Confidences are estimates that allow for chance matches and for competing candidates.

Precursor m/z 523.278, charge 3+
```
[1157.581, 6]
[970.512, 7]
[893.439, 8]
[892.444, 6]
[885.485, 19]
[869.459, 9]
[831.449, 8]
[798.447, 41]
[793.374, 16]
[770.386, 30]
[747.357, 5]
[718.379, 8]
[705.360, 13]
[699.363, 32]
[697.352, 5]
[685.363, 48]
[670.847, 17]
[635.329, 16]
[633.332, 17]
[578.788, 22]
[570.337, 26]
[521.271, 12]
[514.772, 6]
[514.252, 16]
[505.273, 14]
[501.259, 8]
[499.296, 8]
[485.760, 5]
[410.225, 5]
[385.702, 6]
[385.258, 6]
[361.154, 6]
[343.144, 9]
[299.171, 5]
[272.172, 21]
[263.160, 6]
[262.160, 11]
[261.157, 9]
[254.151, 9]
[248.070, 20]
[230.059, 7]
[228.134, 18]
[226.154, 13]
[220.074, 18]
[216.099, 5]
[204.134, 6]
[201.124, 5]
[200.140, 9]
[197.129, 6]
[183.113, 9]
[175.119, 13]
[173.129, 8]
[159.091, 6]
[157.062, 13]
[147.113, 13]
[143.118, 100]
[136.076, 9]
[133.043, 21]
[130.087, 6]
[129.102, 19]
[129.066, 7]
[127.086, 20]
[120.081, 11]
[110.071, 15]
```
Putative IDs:
- [Carbamidomethyl]-LGALDATVHQGVSSR [65%]
Identified fragments:
  110.071 immonium H
  129.066 int. GA
  143.118 a1
  173.129 int. TV-CO
  175.119 y1
  183.113 int. TV-H2O
  200.140 a2
  201.124 int. TV
  228.134 b2
  299.171 b3
  385.702 y7^2
  485.760 y9^2
  505.273 y5
  521.271 y10^2
  578.788 y11^2
  633.332 y6
  635.329 y12^2
  670.847 y13^2
  697.352 b14^2
  699.363 b7
  770.386 y7
  798.447 b8
  869.459 y8
  970.512 y9

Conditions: The sample analysed here came from Scophthalmus maximus. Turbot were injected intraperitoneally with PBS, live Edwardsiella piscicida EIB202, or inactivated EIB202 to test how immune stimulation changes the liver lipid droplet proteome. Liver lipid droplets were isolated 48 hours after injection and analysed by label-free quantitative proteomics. Proteins were proteolysed with trypsin. Note that the data were acquired on Q Exactive HF with HCD fragmentation.